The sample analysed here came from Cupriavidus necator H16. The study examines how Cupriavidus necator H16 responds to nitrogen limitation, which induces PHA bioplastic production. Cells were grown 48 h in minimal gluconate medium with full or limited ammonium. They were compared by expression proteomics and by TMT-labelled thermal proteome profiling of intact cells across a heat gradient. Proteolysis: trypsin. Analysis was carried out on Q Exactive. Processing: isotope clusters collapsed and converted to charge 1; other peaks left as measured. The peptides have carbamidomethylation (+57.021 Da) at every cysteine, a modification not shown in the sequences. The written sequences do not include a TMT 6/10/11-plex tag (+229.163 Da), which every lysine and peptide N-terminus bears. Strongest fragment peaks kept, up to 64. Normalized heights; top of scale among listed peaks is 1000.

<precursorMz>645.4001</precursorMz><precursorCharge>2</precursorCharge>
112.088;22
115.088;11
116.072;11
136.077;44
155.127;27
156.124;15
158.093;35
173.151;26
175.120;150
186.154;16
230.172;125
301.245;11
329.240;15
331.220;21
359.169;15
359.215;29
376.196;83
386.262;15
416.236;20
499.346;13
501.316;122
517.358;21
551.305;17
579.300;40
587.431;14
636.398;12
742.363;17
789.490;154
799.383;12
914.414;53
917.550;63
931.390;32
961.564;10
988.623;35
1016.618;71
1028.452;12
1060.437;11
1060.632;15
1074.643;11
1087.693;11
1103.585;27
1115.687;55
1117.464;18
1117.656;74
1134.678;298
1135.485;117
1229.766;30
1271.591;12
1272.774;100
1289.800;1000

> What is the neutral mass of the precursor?
It comes to 1288.786 Da, via (m/z − 1.00728) × 2.

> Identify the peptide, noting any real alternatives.
KSDQVVR (good, 95%)

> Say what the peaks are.
y1 = 175.120; y4 = 501.316; b1 = 587.431; b3 = 789.490; b4 = 917.550; b5 = 1016.618; b6 = 1115.687; y1-17 = 158.093; a5 = 988.623; a6 = 1087.693; prec-18^2 = 636.398; prec = 1289.800; R-17 immonium = 112.088; cleaved tag = 230.172

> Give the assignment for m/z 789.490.
Ion: b3. m/z: 789.490. Corresponds to the first 3 residues (KSD), charge 1+.

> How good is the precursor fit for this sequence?
Calc. m/z 645.4007, error -1.0 ppm.

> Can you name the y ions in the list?
y1 and y4.

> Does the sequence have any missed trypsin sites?
n = 1; after K1.